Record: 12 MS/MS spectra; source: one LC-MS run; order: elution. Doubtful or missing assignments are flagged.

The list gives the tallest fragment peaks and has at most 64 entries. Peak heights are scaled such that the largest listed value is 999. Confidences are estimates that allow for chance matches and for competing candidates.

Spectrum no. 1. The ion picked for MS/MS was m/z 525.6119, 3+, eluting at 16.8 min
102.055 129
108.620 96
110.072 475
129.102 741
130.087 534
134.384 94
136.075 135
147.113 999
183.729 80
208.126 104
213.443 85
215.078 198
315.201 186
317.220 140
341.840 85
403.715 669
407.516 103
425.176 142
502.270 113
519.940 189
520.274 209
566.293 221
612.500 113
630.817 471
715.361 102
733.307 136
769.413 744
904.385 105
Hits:
1. QSRLFHPHQEPAK (fairly confident, 90%)
Peak identities:
102.055 129 imm. E
108.620 96 unknown
110.072 475 imm. H
129.102 741 y1-H2O+
130.087 534 y1-NH3+
134.384 94 unknown
136.075 135 unknown
147.113 999 y1+
183.729 80 unknown
208.126 104 unknown
213.443 85 unknown
215.078 198 unknown
315.201 186 y3+
317.220 140 unknown
341.840 85 unknown
403.715 669 y7++
407.516 103 unknown
425.176 142 unknown
502.270 113 b8++
519.940 189 precursor-NH3+++
520.274 209 precursor-NH3+++ 13C
566.293 221 b9++
612.500 113 unknown
630.817 471 b10++
715.361 102 y12-NH3++
733.307 136 unknown
769.413 744 b6+
904.385 105 unknown

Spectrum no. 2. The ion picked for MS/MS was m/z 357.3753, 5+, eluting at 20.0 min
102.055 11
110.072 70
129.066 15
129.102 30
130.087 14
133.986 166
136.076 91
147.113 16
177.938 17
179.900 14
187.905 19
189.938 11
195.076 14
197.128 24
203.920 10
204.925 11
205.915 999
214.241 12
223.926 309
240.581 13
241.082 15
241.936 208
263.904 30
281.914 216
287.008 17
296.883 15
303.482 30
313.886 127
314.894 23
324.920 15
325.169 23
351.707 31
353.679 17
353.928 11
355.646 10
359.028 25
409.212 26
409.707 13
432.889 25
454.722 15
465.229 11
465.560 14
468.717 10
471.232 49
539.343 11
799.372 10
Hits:
1. EEIDAHRDDYHRVK (fairly confident, 90%)
Peak identities:
102.055 11 a1+
110.072 70 imm. H
129.066 15 unknown
129.102 30 y1-H2O+
130.087 14 y1-NH3+
133.986 166 unknown
136.076 91 imm. Y
147.113 16 y1+
177.938 17 unknown
179.900 14 unknown
187.905 19 unknown
189.938 11 unknown
195.076 14 unknown
197.128 24 unknown
203.920 10 unknown
204.925 11 unknown
205.915 999 unknown
214.241 12 unknown
223.926 309 unknown
240.581 13 unknown
241.082 15 b2-H2O+
241.936 208 unknown
263.904 30 unknown
281.914 216 unknown
287.008 17 unknown
296.883 15 unknown
303.482 30 unknown
313.886 127 unknown
314.894 23 unknown
324.920 15 unknown
325.169 23 unknown
351.707 31 y5++
353.679 17 unknown
353.928 11 unknown
355.646 10 unknown
359.028 25 unknown
409.212 26 unknown
409.707 13 unknown
432.889 25 y10+++
454.722 15 unknown
465.229 11 unknown
465.560 14 unknown
468.717 10 unknown
471.232 49 y11+++
539.343 11 y4+
799.372 10 unknown

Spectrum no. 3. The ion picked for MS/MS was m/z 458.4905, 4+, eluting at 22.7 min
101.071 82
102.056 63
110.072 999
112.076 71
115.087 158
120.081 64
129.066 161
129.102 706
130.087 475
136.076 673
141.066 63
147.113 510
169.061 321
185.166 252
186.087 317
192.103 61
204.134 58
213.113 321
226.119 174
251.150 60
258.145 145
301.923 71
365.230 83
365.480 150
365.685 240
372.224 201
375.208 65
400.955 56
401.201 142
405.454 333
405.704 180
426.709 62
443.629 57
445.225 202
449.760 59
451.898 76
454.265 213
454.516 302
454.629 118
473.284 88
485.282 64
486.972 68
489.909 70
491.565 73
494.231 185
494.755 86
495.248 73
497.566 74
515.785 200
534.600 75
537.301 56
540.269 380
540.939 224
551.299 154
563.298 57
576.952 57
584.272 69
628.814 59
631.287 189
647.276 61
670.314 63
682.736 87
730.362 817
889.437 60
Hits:
1. VLHQRPNANAVHSMEK (fairly confident, 90%)
Peak identities:
101.071 82 imm. Q
102.056 63 imm. E
110.072 999 imm. H
112.076 71 unknown
115.087 158 unknown
120.081 64 unknown
129.066 161 unknown
129.102 706 y1-H2O+
130.087 475 y1-NH3+
136.076 673 unknown
141.066 63 unknown
147.113 510 y1+
169.061 321 unknown
185.166 252 a2+
186.087 317 int NA
192.103 61 unknown
204.134 58 unknown
213.113 321 unknown
226.119 174 unknown
251.150 60 int LH
258.145 145 y2-H2O+
301.923 71 unknown
365.230 83 unknown
365.480 150 unknown
365.685 240 y6++
372.224 201 unknown
375.208 65 unknown
400.955 56 unknown
401.201 142 y7++
405.454 333 y14++++
405.704 180 y14++++ 13C
426.709 62 unknown
443.629 57 unknown
445.225 202 unknown
449.760 59 b8-H2O++
451.898 76 y12+++
454.265 213 unknown
454.516 302 unknown
454.629 118 unknown
473.284 88 unknown
485.282 64 unknown
486.972 68 unknown
489.909 70 unknown
491.565 73 unknown
494.231 185 y4+
494.755 86 unknown
495.248 73 unknown
497.566 74 unknown
515.785 200 b9++
534.600 75 unknown
537.301 56 unknown
540.269 380 y14+++
540.939 224 unknown
551.299 154 b10++
563.298 57 unknown
576.952 57 unknown
584.272 69 unknown
628.814 59 unknown
631.287 189 y5+
647.276 61 unknown
670.314 63 unknown
682.736 87 unknown
730.362 817 y6+
889.437 60 unknown

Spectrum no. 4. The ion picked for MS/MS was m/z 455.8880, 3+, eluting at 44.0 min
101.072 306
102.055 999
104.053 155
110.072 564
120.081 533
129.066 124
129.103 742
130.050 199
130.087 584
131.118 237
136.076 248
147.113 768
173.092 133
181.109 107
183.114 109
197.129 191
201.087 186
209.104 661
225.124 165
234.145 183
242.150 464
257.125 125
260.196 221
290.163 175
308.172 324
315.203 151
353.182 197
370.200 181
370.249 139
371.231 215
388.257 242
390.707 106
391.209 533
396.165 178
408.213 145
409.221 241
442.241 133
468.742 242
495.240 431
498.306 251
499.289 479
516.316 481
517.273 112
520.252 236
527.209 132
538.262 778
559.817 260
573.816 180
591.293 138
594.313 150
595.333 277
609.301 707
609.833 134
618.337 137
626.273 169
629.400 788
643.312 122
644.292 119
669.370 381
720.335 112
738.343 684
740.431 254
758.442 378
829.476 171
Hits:
1. EFHMVQVSSSSK (confident, 99%)
Peak identities:
101.072 306 imm. Q
102.055 999 a1+
104.053 155 imm. M
110.072 564 imm. H
120.081 533 imm. F
129.066 124 unknown
129.103 742 y1-H2O+
130.050 199 unknown
130.087 584 y1-NH3+
131.118 237 unknown
136.076 248 unknown
147.113 768 y1+
173.092 133 unknown
181.109 107 unknown
183.114 109 unknown
197.129 191 unknown
201.087 186 unknown
209.104 661 unknown
225.124 165 unknown
234.145 183 y2+
242.150 464 unknown
257.125 125 unknown
260.196 221 unknown
290.163 175 unknown
308.172 324 unknown
315.203 151 unknown
353.182 197 unknown
370.200 181 unknown
370.249 139 unknown
371.231 215 unknown
388.257 242 unknown
390.707 106 unknown
391.209 533 unknown
396.165 178 b3-H2O+
408.213 145 y4+
409.221 241 unknown
442.241 133 unknown
468.742 242 unknown
495.240 431 y5+
498.306 251 unknown
499.289 479 unknown
516.316 481 unknown
517.273 112 unknown
520.252 236 unknown
527.209 132 b4-H2O+
538.262 778 unknown
559.817 260 unknown
573.816 180 unknown
591.293 138 unknown
594.313 150 y6+
595.333 277 unknown
609.301 707 unknown
609.833 134 unknown
618.337 137 unknown
626.273 169 b5-H2O+
629.400 788 unknown
643.312 122 unknown
644.292 119 b5+
669.370 381 unknown
720.335 112 unknown
738.343 684 unknown
740.431 254 unknown
758.442 378 unknown
829.476 171 unknown

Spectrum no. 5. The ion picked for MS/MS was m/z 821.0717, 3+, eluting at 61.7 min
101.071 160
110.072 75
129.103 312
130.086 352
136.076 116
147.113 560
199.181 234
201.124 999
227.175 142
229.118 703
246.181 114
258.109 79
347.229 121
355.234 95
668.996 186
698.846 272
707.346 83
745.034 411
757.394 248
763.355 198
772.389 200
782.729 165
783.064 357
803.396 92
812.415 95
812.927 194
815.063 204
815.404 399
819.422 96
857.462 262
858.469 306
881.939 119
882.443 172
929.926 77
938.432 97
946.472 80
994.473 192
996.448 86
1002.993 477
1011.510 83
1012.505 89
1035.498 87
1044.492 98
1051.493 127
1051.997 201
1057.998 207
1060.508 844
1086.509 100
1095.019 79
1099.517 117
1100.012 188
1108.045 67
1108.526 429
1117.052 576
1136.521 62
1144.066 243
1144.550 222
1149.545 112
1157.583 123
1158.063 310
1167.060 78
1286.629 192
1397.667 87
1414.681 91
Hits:
1. DLLDNQSQEEQRREMLETVK (fairly confident, 90%)
Peak identities:
101.071 160 imm. Q
110.072 75 unknown
129.103 312 y1-H2O+
130.086 352 y1-NH3+
136.076 116 unknown
147.113 560 y1+
199.181 234 int LL-CO
201.124 999 a2+
227.175 142 int LL
229.118 703 b2+
246.181 114 y2+
258.109 79 int QE
347.229 121 y3+
355.234 95 unknown
668.996 186 unknown
698.846 272 unknown
707.346 83 unknown
745.034 411 y18+++
757.394 248 unknown
763.355 198 unknown
772.389 200 unknown
782.729 165 y19+++
783.064 357 y19+++ 13C
803.396 92 unknown
812.415 95 unknown
812.927 194 unknown
815.063 204 precursor-H2O+++
815.404 399 precursor-NH3+++
819.422 96 unknown
857.462 262 unknown
858.469 306 unknown
881.939 119 y14++
882.443 172 y14++ 13C
929.926 77 unknown
938.432 97 unknown
946.472 80 unknown
994.473 192 y16-NH3++
996.448 86 unknown
1002.993 477 y16++
1011.510 83 unknown
1012.505 89 unknown
1035.498 87 unknown
1044.492 98 unknown
1051.493 127 y17-H2O++
1051.997 201 y17-NH3++
1057.998 207 b17++
1060.508 844 y17++
1086.509 100 unknown
1095.019 79 unknown
1099.517 117 b18-H2O++
1100.012 188 b18-NH3++
1108.045 67 y18-H2O++
1108.526 429 b18++
1117.052 576 y18++
1136.521 62 unknown
1144.066 243 unknown
1144.550 222 unknown
1149.545 112 b19-NH3++
1157.583 123 unknown
1158.063 310 b19++
1167.060 78 unknown
1286.629 192 unknown
1397.667 87 unknown
1414.681 91 unknown

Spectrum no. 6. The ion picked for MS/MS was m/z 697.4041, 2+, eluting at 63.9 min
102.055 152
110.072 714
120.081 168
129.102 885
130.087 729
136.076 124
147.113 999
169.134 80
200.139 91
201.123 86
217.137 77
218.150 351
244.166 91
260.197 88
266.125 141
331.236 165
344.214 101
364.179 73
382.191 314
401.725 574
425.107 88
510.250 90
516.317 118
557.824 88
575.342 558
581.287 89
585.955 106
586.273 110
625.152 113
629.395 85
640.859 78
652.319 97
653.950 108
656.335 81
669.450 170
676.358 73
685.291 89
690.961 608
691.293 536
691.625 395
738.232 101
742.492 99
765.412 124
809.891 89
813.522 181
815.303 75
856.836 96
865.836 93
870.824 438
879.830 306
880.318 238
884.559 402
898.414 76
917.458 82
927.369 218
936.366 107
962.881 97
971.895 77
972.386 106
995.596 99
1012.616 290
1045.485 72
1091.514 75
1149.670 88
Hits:
1. LMHQAALLGQALK (confident, 99%)
Peak identities:
102.055 152 unknown
110.072 714 imm. H
120.081 168 unknown
129.102 885 y1-H2O+
130.087 729 y1-NH3+
136.076 124 unknown
147.113 999 y1+
169.134 80 unknown
200.139 91 unknown
201.123 86 unknown
217.137 77 a2+
218.150 351 unknown
244.166 91 unknown
260.197 88 y2+
266.125 141 int HQ
331.236 165 y3+
344.214 101 unknown
364.179 73 b3-H2O+
382.191 314 b3+
401.725 574 unknown
425.107 88 unknown
510.250 90 b4+
516.317 118 y5+
557.824 88 unknown
575.342 558 y11++
581.287 89 b5+
585.955 106 unknown
586.273 110 unknown
625.152 113 unknown
629.395 85 y6+
640.859 78 y12++
652.319 97 b6+
653.950 108 unknown
656.335 81 unknown
669.450 170 unknown
676.358 73 unknown
685.291 89 unknown
690.961 608 unknown
691.293 536 unknown
691.625 395 unknown
738.232 101 unknown
742.492 99 y7+
765.412 124 b7+
809.891 89 unknown
813.522 181 y8+
815.303 75 unknown
856.836 96 unknown
865.836 93 unknown
870.824 438 unknown
879.830 306 unknown
880.318 238 unknown
884.559 402 y9+
898.414 76 unknown
917.458 82 unknown
927.369 218 unknown
936.366 107 unknown
962.881 97 unknown
971.895 77 unknown
972.386 106 unknown
995.596 99 y10-NH3+
1012.616 290 y10+
1045.485 72 unknown
1091.514 75 unknown
1149.670 88 y11+

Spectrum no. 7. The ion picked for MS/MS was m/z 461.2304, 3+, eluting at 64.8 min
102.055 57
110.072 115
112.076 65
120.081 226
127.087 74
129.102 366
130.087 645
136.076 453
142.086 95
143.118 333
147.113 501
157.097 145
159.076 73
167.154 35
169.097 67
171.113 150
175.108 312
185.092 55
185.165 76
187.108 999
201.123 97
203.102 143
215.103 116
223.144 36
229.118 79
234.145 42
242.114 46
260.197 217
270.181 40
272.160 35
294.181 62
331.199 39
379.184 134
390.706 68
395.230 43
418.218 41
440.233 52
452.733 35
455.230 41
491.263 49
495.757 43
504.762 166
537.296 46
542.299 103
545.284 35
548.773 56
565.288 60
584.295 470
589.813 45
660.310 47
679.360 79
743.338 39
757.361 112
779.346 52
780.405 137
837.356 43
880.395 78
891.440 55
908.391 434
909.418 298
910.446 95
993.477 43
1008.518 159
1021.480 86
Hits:
1. DVADRWYSEIK (confident, 99%)
Peak identities:
102.055 57 imm. E
110.072 115 unknown
112.076 65 unknown
120.081 226 unknown
127.087 74 unknown
129.102 366 y1-H2O+
130.087 645 y1-NH3+
136.076 453 imm. Y
142.086 95 unknown
143.118 333 unknown
147.113 501 y1+
157.097 145 unknown
159.076 73 unknown
167.154 35 unknown
169.097 67 unknown
171.113 150 unknown
175.108 312 unknown
185.092 55 unknown
185.165 76 unknown
187.108 999 a2+
201.123 97 unknown
203.102 143 unknown
215.103 116 b2+
223.144 36 unknown
229.118 79 unknown
234.145 42 unknown
242.114 46 unknown
260.197 217 y2+
270.181 40 unknown
272.160 35 unknown
294.181 62 unknown
331.199 39 unknown
379.184 134 unknown
390.706 68 unknown
395.230 43 unknown
418.218 41 unknown
440.233 52 unknown
452.733 35 unknown
455.230 41 precursor-H2O+++
491.263 49 y7++
495.757 43 unknown
504.762 166 unknown
537.296 46 unknown
542.299 103 unknown
545.284 35 unknown
548.773 56 y8++
565.288 60 unknown
584.295 470 y9++
589.813 45 unknown
660.310 47 unknown
679.360 79 unknown
743.338 39 unknown
757.361 112 unknown
779.346 52 unknown
780.405 137 unknown
837.356 43 unknown
880.395 78 unknown
891.440 55 unknown
908.391 434 unknown
909.418 298 unknown
910.446 95 unknown
993.477 43 unknown
1008.518 159 unknown
1021.480 86 unknown
Likely co-fragmented peptide: TTGIVETHFTFK/3 at m/z 460.91, with b2+ at 203.102; y2+ at 294.181; y3+ at 395.230; y4+ at 542.299; y5+ at 679.360; y6+ at 780.405; y8+ at 1008.518

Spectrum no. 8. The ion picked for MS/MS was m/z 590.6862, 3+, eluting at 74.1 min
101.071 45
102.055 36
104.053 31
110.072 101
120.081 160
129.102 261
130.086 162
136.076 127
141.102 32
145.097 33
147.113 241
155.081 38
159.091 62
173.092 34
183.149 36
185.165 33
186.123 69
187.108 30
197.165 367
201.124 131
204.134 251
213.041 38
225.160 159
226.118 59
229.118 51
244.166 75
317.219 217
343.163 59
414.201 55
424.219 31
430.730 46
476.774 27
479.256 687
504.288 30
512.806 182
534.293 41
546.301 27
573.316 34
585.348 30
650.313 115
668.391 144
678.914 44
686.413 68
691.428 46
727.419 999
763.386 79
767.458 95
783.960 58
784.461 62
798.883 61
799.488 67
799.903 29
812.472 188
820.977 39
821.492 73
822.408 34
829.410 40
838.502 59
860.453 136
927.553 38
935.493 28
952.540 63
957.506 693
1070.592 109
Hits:
1. LANRIPIVRSFADIGK (tentative, 60%)
Peak identities:
101.071 45 unknown
102.055 36 unknown
104.053 31 unknown
110.072 101 unknown
120.081 160 imm. F
129.102 261 y1-H2O+
130.086 162 y1-NH3+
136.076 127 unknown
141.102 32 unknown
145.097 33 unknown
147.113 241 y1+
155.081 38 unknown
159.091 62 unknown
173.092 34 unknown
183.149 36 unknown
185.165 33 unknown
186.123 69 y2-H2O+
187.108 30 y2-NH3+
197.165 367 unknown
201.124 131 unknown
204.134 251 y2+
213.041 38 unknown
225.160 159 unknown
226.118 59 unknown
229.118 51 unknown
244.166 75 unknown
317.219 217 y3+
343.163 59 unknown
414.201 55 unknown
424.219 31 unknown
430.730 46 unknown
476.774 27 unknown
479.256 687 unknown
504.288 30 unknown
512.806 182 unknown
534.293 41 unknown
546.301 27 unknown
573.316 34 unknown
585.348 30 unknown
650.313 115 unknown
668.391 144 unknown
678.914 44 unknown
686.413 68 unknown
691.428 46 unknown
727.419 999 b13++
763.386 79 unknown
767.458 95 unknown
783.960 58 b14++
784.461 62 y14-H2O++
798.883 61 unknown
799.488 67 unknown
799.903 29 unknown
812.472 188 b15++
820.977 39 unknown
821.492 73 unknown
822.408 34 unknown
829.410 40 unknown
838.502 59 unknown
860.453 136 unknown
927.553 38 unknown
935.493 28 unknown
952.540 63 unknown
957.506 693 unknown
1070.592 109 unknown
Likely co-fragmented peptide: DLNAVAFRFK/2 at m/z 590.83, with b2+ at 229.118; b3+ at 343.163; b4+ at 414.201; y5+ at 668.391; y6+ at 767.458; y8+ at 952.540

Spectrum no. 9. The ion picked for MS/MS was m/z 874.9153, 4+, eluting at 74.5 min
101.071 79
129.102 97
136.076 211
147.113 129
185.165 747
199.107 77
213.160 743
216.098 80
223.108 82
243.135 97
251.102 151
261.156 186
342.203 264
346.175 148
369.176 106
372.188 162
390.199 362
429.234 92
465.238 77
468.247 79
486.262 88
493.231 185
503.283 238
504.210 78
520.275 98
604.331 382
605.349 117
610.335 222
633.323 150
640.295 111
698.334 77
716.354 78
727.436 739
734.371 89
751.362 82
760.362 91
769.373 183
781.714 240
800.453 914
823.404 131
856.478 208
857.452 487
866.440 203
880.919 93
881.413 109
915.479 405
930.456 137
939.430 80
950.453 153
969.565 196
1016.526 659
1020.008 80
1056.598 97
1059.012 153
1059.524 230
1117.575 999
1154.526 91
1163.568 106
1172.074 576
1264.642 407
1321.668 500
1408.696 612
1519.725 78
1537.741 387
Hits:
1. QPPTSEPMASQPEGSLVDGQRVPDTAWDGTQSK (fairly confident, 90%)
Peak identities:
101.071 79 a1+
129.102 97 y1-H2O+
136.076 211 unknown
147.113 129 y1+
185.165 747 unknown
199.107 77 unknown
213.160 743 unknown
216.098 80 unknown
223.108 82 unknown
243.135 97 unknown
251.102 151 unknown
261.156 186 unknown
342.203 264 unknown
346.175 148 unknown
369.176 106 unknown
372.188 162 unknown
390.199 362 unknown
429.234 92 unknown
465.238 77 unknown
468.247 79 unknown
486.262 88 unknown
493.231 185 unknown
503.283 238 unknown
504.210 78 unknown
520.275 98 y5+
604.331 382 unknown
605.349 117 unknown
610.335 222 unknown
633.323 150 unknown
640.295 111 b6+
698.334 77 unknown
716.354 78 unknown
727.436 739 unknown
734.371 89 unknown
751.362 82 unknown
760.362 91 unknown
769.373 183 unknown
781.714 240 y22+++
800.453 914 unknown
823.404 131 y15++
856.478 208 unknown
857.452 487 unknown
866.440 203 unknown
880.919 93 y16++
881.413 109 y16++ 13C
915.479 405 unknown
930.456 137 y17++
939.430 80 b9+
950.453 153 unknown
969.565 196 unknown
1016.526 659 unknown
1020.008 80 unknown
1056.598 97 unknown
1059.012 153 y20++
1059.524 230 unknown
1117.575 999 unknown
1154.526 91 b11+
1163.568 106 y22-NH3++
1172.074 576 y22++
1264.642 407 unknown
1321.668 500 unknown
1408.696 612 unknown
1519.725 78 unknown
1537.741 387 unknown
Likely co-fragmented peptide: LVESGFTTDPVTIENK/2 at m/z 875.45, with b2+ at 213.160; y2+ at 261.156; b3+ at 342.203; y3+ at 390.199; b4+ at 429.234; y4+ at 503.283; y5+ at 604.331; b6+ at 633.323; b7+ at 734.371; y7+ at 800.453; y8+ at 915.479; b9+ at 950.453; y9+ at 1016.526; y10+ at 1117.575; y11+ at 1264.642; y12+ at 1321.668; y13+ at 1408.696; y14+ at 1537.741

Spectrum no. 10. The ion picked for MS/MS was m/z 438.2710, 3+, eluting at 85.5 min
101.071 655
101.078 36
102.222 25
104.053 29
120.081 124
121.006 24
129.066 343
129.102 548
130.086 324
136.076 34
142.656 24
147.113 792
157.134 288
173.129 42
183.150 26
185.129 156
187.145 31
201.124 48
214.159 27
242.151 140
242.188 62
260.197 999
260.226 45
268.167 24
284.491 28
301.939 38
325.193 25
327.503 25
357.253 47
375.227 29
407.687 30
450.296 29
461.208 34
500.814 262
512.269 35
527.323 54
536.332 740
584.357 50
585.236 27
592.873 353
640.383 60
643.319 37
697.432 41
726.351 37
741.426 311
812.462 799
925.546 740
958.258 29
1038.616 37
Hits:
1. GALATLRAALDLK (confident, 99%)
Peak identities:
101.071 655 a2+
101.078 36 unknown
102.222 25 unknown
104.053 29 unknown
120.081 124 unknown
121.006 24 unknown
129.066 343 b2+
129.102 548 y1-H2O+
130.086 324 y1-NH3+
136.076 34 unknown
142.656 24 unknown
147.113 792 y1+
157.134 288 int AL-CO
173.129 42 unknown
183.150 26 unknown
185.129 156 int AL
187.145 31 unknown
201.124 48 unknown
214.159 27 a3+
242.151 140 b3+
242.188 62 y2-H2O+
260.197 999 y2+
260.226 45 unknown
268.167 24 unknown
284.491 28 unknown
301.939 38 unknown
325.193 25 unknown
327.503 25 unknown
357.253 47 unknown
375.227 29 y3+
407.687 30 unknown
450.296 29 y8++
461.208 34 unknown
500.814 262 y9++
512.269 35 unknown
527.323 54 b6+
536.332 740 y10++
584.357 50 y11-NH3++
585.236 27 unknown
592.873 353 y11++
640.383 60 unknown
643.319 37 unknown
697.432 41 unknown
726.351 37 unknown
741.426 311 unknown
812.462 799 unknown
925.546 740 unknown
958.258 29 unknown
1038.616 37 unknown

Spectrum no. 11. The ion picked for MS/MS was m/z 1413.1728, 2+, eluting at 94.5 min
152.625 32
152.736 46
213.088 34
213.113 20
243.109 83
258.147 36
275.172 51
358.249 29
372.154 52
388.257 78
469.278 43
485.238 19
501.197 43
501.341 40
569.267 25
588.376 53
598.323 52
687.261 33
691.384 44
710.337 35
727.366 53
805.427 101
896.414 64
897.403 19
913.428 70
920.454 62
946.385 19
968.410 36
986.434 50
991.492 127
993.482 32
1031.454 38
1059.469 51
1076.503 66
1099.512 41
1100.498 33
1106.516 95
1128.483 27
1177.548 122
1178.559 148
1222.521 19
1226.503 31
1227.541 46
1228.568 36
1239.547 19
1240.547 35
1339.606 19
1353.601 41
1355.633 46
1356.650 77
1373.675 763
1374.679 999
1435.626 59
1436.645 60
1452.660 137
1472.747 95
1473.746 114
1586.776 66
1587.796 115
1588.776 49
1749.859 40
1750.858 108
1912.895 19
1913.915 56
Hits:
1. LLNQEEGEYYNVPVADADNCSLLQK (confident, 99%)
Peak identities:
152.625 32 unknown
152.736 46 unknown
213.088 34 unknown
213.113 20 unknown
243.109 83 int NQ
258.147 36 y2-NH3+
275.172 51 y2+
358.249 29 unknown
372.154 52 int NQE
388.257 78 y3+
469.278 43 b4+
485.238 19 int LNQE
501.197 43 int NQEE
501.341 40 y4+
569.267 25 unknown
588.376 53 y5+
598.323 52 b5+
687.261 33 unknown
691.384 44 y6+
710.337 35 b6-NH3+
727.366 53 b6+
805.427 101 y7+
896.414 64 unknown
897.403 19 unknown
913.428 70 b8+
920.454 62 y8+
946.385 19 unknown
968.410 36 unknown
986.434 50 unknown
991.492 127 y9+
993.482 32 unknown
1031.454 38 unknown
1059.469 51 b9-NH3+
1076.503 66 b9+
1099.512 41 unknown
1100.498 33 unknown
1106.516 95 y10+
1128.483 27 unknown
1177.548 122 y11+
1178.559 148 y11+ 13C
1222.521 19 b10-NH3+
1226.503 31 unknown
1227.541 46 unknown
1228.568 36 unknown
1239.547 19 b10+
1240.547 35 unknown
1339.606 19 unknown
1353.601 41 b11+
1355.633 46 unknown
1356.650 77 unknown
1373.675 763 y13+
1374.679 999 y13+ 13C
1435.626 59 b12-NH3+
1436.645 60 unknown
1452.660 137 b12+
1472.747 95 y14+
1473.746 114 y14+ 13C
1586.776 66 y15+
1587.796 115 unknown
1588.776 49 unknown
1749.859 40 y16+
1750.858 108 unknown
1912.895 19 unknown
1913.915 56 unknown

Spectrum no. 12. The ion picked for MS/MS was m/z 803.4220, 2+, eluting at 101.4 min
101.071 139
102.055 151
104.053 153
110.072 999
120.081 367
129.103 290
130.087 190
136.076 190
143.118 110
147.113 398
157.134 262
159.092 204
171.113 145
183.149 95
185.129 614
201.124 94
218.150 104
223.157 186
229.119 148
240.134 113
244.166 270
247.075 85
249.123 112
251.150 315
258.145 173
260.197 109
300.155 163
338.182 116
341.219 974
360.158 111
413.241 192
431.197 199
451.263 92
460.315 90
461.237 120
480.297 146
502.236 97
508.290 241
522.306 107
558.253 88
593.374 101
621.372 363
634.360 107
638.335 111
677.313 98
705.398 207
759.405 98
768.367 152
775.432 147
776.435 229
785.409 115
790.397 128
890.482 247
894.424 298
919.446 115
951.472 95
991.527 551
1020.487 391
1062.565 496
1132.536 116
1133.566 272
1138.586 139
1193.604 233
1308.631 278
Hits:
1. LALDMATNAACASLLK (confident, 99%)
Peak identities:
101.071 139 unknown
102.055 151 unknown
104.053 153 imm. M
110.072 999 unknown
120.081 367 unknown
129.103 290 y1-H2O+
130.087 190 y1-NH3+
136.076 190 unknown
143.118 110 unknown
147.113 398 y1+
157.134 262 a2+
159.092 204 unknown
171.113 145 unknown
183.149 95 unknown
185.129 614 b2+
201.124 94 unknown
218.150 104 unknown
223.157 186 unknown
229.119 148 unknown
240.134 113 unknown
244.166 270 unknown
247.075 85 unknown
249.123 112 unknown
251.150 315 unknown
258.145 173 unknown
260.197 109 y2+
300.155 163 int ALD
338.182 116 unknown
341.219 974 unknown
360.158 111 int LDM
413.241 192 b4+
431.197 199 int ALDM
451.263 92 unknown
460.315 90 y4+
461.237 120 unknown
480.297 146 unknown
502.236 97 unknown
508.290 241 unknown
522.306 107 unknown
558.253 88 unknown
593.374 101 unknown
621.372 363 unknown
634.360 107 y6+
638.335 111 unknown
677.313 98 unknown
705.398 207 y7+
759.405 98 y8-NH3+
768.367 152 unknown
775.432 147 unknown
776.435 229 y8+
785.409 115 unknown
790.397 128 unknown
890.482 247 y9+
894.424 298 unknown
919.446 115 unknown
951.472 95 unknown
991.527 551 y10+
1020.487 391 unknown
1062.565 496 y11+
1132.536 116 unknown
1133.566 272 unknown
1138.586 139 unknown
1193.604 233 y12+
1308.631 278 y13+

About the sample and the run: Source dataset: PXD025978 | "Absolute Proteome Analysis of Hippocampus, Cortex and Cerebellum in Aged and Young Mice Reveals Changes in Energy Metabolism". Derived from Mus musculus. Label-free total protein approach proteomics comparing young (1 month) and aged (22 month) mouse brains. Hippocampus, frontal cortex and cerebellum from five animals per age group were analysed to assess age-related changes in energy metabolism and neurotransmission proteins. Recorded for this sample: strain: C57BL/10J; extract: SDS lysate, MED FASP LysC and trypsin digest. Protease used: trypsin. Spectra were recorded on Q Exactive HF using HCD fragmentation.